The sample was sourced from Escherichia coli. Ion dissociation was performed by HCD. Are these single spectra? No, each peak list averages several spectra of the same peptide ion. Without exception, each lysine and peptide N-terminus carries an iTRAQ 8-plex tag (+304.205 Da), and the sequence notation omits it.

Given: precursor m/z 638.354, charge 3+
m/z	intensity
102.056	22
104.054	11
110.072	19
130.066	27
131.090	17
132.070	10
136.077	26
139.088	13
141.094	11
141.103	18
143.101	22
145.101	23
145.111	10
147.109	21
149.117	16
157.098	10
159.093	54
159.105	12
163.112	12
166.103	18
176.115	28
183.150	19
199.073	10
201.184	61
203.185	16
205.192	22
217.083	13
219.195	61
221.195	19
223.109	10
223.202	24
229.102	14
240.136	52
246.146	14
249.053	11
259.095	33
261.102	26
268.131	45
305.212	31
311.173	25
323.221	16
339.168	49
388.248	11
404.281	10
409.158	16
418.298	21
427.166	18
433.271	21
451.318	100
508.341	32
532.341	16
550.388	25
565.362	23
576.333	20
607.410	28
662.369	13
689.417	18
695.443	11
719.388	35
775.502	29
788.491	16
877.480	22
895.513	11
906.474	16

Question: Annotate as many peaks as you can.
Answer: [(451.318, "y1 +K"), (550.388, "y2 +V"), (895.513, "y5 +ESE"), (418.298, "b1 +L"), (662.369, "b3 +ED"), (719.388, "b4 +G"), (102.056, "imm E"), (159.093, "imm W"), (305.212, "cleaved tag")]

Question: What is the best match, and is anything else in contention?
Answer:
- LEDGWIESEVK | 0.99